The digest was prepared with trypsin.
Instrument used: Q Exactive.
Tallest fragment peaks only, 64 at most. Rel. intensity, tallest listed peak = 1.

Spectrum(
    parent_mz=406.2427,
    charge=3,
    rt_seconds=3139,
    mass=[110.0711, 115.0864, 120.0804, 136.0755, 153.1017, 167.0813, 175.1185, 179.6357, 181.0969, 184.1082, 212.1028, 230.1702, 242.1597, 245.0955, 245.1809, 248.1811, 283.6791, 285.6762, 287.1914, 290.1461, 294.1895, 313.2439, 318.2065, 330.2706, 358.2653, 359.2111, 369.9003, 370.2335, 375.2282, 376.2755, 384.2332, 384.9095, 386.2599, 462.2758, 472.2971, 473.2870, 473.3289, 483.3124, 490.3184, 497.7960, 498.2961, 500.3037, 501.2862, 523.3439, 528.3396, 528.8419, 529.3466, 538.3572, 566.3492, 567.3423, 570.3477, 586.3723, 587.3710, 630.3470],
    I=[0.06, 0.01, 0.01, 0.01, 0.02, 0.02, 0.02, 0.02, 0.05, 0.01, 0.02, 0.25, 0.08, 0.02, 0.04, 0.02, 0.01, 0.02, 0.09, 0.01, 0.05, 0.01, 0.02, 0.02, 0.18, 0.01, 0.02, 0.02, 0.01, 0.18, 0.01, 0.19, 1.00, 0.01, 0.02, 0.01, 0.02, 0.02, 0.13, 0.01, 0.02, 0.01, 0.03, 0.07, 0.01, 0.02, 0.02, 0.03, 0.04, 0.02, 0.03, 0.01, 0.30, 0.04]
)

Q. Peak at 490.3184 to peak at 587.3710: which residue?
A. The gap is 97.0526, which matches proline (P), residue mass 97.0528.

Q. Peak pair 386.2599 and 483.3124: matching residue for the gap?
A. It works out to 97.0525, which fits proline (P) (residue mass 97.0528).

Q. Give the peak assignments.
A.
376.2755	y1+
490.3184	y2+
587.3710	y3+
294.1895	y3++
287.1914	b1+
386.2599	b2+
483.3124	b3+
630.3470	b4+
473.2870	y2-NH3+
570.3477	y3-NH3+
285.6762	y3-NH3++
566.3492	b4-CH4SO+
358.2653	a2+
384.9095	precursor-CH4SO+++
184.1082	internal PN-CO
212.1028	internal PN
245.0955	internal PM(+15.99)
230.1702	intact tag

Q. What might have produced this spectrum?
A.
* (+229.16)-GVPM(+15.99)PNK(+229.16) 99%

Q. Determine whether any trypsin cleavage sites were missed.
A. Zero.

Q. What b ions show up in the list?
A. b1, b2, b3 and b4.

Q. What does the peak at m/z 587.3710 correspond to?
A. At m/z 587.3710: y3+, corresponding to the last 3 residues (PNK), charge 1+.

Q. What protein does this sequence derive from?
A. Alpha-2-macroglobulin (A2M, Q7SIH1), residues 376 to 382.